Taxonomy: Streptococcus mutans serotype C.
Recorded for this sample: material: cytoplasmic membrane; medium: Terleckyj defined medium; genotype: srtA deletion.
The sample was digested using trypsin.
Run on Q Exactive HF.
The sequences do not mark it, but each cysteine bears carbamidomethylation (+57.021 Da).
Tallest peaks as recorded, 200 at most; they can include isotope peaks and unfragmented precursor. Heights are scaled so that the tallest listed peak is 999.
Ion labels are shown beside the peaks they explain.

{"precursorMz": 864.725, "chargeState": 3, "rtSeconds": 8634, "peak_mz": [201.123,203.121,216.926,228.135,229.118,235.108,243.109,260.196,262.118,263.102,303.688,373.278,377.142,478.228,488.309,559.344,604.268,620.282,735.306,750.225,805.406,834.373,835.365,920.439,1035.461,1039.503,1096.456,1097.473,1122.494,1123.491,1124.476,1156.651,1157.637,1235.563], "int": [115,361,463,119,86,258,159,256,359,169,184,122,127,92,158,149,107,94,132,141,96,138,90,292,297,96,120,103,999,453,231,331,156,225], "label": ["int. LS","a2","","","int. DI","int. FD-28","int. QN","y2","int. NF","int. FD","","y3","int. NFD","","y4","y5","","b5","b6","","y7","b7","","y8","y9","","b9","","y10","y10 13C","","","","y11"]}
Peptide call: MVQNFDVFDFNLSDDDMADILK
Confidence: 0.99
Not ruled out: none close
PTMs: none | Molecular formula: C114H170N26O39S2 | Calculated mass: 2591.1560 Da | Bond coverage: 13 of 21 | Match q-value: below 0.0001 | Protein: Aldo/keto reductase (IGS65_004615, A0AAX1K4W7) | Residues: 224-245 | Protein's organism: Streptococcus mutans